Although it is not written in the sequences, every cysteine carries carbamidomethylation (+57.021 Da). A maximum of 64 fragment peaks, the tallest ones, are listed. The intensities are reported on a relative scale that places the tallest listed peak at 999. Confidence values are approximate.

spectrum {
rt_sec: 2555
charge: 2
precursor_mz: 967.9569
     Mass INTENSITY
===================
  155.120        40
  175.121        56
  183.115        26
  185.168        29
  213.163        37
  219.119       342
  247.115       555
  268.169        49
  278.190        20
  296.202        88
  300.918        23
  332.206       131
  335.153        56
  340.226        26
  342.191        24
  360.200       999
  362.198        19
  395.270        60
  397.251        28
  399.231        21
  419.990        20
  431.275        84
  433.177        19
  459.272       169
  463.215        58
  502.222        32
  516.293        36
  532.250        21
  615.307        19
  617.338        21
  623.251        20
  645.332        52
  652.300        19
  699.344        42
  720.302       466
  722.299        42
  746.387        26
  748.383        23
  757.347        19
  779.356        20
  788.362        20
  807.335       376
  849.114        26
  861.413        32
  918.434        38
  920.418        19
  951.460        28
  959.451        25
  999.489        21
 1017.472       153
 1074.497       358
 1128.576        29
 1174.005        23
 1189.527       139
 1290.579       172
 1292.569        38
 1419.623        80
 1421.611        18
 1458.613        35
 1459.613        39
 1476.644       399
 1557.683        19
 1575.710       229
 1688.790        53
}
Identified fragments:
175.121 y1 +R
335.153 y2 +C
463.215 y4 +GA
623.251 y5 +C
720.302 y6 +P
807.335 y7 +S
920.418 y8 +I
1017.472 y9 +P
1074.497 y10 +G
1189.527 y11 +D
1290.579 y12 +T
1419.623 y13 +E
1476.644 y14 +G
1575.710 y15 +V
788.362 y15^2
1688.790 y16 +I
247.115 b2 +M(+15.99)V
360.200 b3 +I
459.272 b4 +V
516.293 b5 +G
645.332 b6 +E
746.387 b7 +T
861.413 b8 +D
918.434 b9 +G
1128.576 b11 +PI
1459.613 y14-NH3
779.356 y15-H2O^2
183.115 b2-CH4SO
296.202 b3-CH4SO
342.191 b3-H2O
395.270 b4-CH4SO
219.119 a2
332.206 a3
431.275 a4
617.338 a6
959.451 prec-NH3^2
185.168 int VI-CO
213.163 int VI
268.169 int GPI
399.231 int IVGE
Suggested sequence: M(+15.99)VIVGETDGPISPCGACR
Confidence: confident
Other possibilities: nothing close
PTMs: oxidation on M1
Elemental formula: C78H131N23O28S3
Monoisotopic mass: 1933.8696 Da
Mass error: +15.3 ppm
Cleavages seen: 15 of 17
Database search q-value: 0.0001
Species: Brochothrix thermosphacta
Precursor neutral mass: 1933.899 Da
Residues the ladder does not order: M1-V2, G15-A16

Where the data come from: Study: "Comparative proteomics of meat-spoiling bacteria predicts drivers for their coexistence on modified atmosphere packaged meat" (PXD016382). The sample: material: bacterial cells; medium: meat simulation medium; time: exponential growth phase. Digestion protease: trypsin. Mass spectrometer Q Exactive HF-X, fragmentation HCD.